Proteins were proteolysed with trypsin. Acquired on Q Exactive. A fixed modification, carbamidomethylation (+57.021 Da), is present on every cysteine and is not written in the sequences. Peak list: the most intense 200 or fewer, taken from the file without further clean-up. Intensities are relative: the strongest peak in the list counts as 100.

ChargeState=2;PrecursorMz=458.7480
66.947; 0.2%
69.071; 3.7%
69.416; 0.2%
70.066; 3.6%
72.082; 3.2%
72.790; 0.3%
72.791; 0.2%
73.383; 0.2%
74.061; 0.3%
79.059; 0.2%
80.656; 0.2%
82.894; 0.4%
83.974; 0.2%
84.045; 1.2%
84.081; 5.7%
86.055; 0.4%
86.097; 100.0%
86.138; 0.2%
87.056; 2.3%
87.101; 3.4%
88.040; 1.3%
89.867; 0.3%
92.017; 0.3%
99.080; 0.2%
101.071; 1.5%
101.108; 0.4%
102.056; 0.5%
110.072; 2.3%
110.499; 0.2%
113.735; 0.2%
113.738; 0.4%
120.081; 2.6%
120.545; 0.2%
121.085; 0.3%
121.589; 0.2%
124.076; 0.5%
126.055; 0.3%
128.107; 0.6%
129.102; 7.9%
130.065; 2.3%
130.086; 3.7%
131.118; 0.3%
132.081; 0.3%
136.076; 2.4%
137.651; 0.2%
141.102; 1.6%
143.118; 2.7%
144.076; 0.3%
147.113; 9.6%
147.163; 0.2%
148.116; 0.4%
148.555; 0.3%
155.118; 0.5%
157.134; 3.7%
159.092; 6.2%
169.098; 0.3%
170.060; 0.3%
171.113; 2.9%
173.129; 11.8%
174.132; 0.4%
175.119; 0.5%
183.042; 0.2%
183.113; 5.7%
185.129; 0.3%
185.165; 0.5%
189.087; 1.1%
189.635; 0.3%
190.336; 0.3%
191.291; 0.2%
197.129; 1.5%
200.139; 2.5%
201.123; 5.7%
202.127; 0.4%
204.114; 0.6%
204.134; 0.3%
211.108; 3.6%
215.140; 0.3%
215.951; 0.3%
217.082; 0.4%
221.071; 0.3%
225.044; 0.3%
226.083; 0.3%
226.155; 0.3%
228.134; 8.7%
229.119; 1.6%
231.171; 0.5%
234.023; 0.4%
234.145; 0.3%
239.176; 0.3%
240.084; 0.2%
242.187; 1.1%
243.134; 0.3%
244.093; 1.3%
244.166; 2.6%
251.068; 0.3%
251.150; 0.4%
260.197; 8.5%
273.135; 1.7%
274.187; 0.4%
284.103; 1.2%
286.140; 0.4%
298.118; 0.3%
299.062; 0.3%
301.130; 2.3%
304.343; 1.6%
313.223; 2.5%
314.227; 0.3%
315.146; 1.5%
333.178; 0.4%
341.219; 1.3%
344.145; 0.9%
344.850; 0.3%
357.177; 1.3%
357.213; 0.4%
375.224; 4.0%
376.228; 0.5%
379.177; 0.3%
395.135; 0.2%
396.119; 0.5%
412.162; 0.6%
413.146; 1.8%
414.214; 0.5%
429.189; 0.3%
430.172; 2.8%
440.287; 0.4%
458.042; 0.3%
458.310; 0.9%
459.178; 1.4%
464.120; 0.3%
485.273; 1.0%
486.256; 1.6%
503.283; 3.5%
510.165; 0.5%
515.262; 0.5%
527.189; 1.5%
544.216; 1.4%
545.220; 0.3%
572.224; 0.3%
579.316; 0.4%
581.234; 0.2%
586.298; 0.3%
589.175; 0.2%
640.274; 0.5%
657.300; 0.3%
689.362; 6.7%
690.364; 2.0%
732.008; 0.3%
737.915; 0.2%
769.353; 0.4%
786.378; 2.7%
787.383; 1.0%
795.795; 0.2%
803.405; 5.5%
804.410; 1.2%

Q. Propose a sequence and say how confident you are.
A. INWQDLK
ID confidence: high
Lower-ranked matches: -

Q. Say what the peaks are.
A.
84.045: imm. Q-NH3
84.081: imm. K-NH3
86.097: imm. L/I
87.056: imm. N
87.101: imm. L/I iso1
88.040: imm. D
101.071: imm. Q
101.108: imm. K
129.102: y1-H2O
130.086: y1-NH3
147.113: y1
148.116: y1 iso1
159.092: imm. W
200.139: a2
201.123: int DL-CO
202.127: int DL-CO iso1
211.108: b2-NH3
228.134: b2
229.119: int DL
242.187: y2-H2O
244.093: int QD
260.197: y2
273.135: int NW-CO
301.130: int NW
315.146: int WQ
357.177: int QDL
357.213: y3-H2O
375.224: y3
376.228: y3 iso1
414.214: b3
429.189: int NWQ
430.172: int WQD
485.273: y4-H2O
486.256: y4-NH3
503.283: y4
544.216: int NWQD
545.220: int NWQD iso1
640.274: b5-NH3
657.300: b5
689.362: y5
690.364: y5 iso1
786.378: y6-NH3
787.383: y6-NH3 iso1
803.405: y6
804.410: y6 iso1

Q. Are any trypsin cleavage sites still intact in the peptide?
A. Zero.